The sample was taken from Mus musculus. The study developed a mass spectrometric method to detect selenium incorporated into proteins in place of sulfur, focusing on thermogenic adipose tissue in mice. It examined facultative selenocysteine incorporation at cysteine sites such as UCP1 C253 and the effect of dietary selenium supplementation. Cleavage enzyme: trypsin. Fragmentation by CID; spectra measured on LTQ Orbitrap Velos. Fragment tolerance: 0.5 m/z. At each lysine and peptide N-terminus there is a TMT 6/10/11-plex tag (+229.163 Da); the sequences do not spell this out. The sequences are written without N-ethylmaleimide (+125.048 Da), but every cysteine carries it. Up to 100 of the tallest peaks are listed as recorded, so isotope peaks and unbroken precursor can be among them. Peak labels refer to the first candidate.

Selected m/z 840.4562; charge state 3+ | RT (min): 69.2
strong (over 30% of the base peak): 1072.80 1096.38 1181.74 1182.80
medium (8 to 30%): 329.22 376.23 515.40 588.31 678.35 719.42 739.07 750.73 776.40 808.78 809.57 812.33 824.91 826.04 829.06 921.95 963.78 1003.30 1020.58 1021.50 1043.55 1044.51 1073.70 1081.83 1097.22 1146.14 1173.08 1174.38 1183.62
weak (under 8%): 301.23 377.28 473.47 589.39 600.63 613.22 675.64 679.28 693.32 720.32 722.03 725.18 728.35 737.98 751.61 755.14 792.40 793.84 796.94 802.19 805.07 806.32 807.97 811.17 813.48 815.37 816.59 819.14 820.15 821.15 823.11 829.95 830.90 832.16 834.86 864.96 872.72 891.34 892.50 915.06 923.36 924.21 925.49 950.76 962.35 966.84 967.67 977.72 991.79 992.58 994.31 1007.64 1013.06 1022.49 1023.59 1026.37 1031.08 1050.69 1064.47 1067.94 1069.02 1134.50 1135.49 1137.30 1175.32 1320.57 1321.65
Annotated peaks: y1 +K 376.23; y3 +PD 588.31; y5 +TS 776.40; y8 +PAV 1043.55; y10++ +WR 693.32; y11++ +N 750.73; y14++ +NVE 921.95; y15++ +Y 1003.30; y16++ +W 1096.38; b1 +V 329.22; b2 +W 515.40; b3 +Y 678.35; b4 +N 792.40; b6 +VE 1020.58; b7 +N 1134.50; b8 +W 1320.57; b9++ +R 739.07; b16++ 1072.80; a1 301.23; y1 isotope 377.28; y3 isotope 589.39; b3 isotope 679.28; y8 isotope 1044.51; b8 isotope 1321.65
Candidate: VWYNVENWRPAVTSPDK
Certainty: very high
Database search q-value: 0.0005; Source protein: DmX-like protein 1 (Dmxl1, Q6PNC0); Residues: 193-209; Observed mass: 2518.347 Da; Stretches of unproven order: V5-E6, P10-V12, T13-S14, P15-D16